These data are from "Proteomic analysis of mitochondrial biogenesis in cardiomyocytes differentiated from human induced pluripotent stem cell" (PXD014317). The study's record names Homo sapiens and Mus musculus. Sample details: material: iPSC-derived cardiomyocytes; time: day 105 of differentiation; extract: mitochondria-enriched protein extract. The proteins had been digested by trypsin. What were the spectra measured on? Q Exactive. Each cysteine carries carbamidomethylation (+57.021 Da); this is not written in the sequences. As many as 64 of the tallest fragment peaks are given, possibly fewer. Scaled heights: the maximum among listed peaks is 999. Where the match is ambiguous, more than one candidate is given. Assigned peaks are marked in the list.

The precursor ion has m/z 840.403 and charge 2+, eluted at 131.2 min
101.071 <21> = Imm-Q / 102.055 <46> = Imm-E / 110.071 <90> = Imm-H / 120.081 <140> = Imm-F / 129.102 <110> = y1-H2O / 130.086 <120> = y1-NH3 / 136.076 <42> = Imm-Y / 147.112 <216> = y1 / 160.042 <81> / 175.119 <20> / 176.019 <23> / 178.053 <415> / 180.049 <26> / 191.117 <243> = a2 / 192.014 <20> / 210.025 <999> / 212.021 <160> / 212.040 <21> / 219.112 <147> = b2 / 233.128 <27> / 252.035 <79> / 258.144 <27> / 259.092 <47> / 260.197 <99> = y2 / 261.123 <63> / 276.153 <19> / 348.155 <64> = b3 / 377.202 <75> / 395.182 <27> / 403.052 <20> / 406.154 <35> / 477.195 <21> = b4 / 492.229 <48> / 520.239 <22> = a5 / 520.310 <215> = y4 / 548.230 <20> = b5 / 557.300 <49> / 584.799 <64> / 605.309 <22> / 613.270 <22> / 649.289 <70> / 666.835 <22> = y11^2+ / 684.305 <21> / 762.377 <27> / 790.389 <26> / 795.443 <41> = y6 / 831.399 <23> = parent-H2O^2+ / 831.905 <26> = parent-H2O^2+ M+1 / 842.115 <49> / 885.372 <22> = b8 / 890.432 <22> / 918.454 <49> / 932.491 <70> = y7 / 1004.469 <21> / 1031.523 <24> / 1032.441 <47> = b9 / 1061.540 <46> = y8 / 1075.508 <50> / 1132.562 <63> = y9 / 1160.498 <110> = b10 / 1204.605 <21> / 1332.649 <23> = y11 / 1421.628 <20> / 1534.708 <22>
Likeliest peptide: AFEEAAEHFQPYIK - firm
Chemical formula: C79H110N18O23
Theoretical neutral mass: 1678.7991 Da
Matched intensity: 43%
Bond coverage: 11 of 13
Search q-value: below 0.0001
Neutral mass: 1678.791 Da
Order not shown by the fragments: A1-F2, P11-Y12